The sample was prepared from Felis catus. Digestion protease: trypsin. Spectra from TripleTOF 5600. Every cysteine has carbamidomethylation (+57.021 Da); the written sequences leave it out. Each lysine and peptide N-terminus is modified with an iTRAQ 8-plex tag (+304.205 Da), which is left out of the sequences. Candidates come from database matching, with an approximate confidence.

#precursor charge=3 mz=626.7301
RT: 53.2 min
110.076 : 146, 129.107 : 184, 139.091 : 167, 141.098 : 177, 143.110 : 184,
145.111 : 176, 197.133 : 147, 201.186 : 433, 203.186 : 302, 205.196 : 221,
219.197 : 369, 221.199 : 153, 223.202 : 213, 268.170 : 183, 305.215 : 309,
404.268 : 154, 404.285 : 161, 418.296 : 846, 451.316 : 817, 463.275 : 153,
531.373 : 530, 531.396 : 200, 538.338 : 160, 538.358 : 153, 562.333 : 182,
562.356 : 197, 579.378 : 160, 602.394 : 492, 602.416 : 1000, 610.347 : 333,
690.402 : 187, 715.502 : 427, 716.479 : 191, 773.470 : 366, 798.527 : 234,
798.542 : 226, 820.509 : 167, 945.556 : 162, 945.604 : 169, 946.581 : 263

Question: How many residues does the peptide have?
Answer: It contains 11 residues.

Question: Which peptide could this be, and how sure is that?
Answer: {"LLAITELLQQK": 0.99}

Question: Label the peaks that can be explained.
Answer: 305.215 cleaved tag; 418.296 b1; 451.316 y1; 531.373 b2; 562.356 y2-NH3; 579.378 y2; 602.416 b3; 690.402 y3-NH3; 715.502 b4; 798.542 b5-H2O; 820.509 y4; 945.604 b6

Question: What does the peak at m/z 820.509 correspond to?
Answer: m/z 820.509: y4, the last 4 residues (LQQK), charge 1+.

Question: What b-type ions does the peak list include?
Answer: b1, b2, b3, b4 and b6.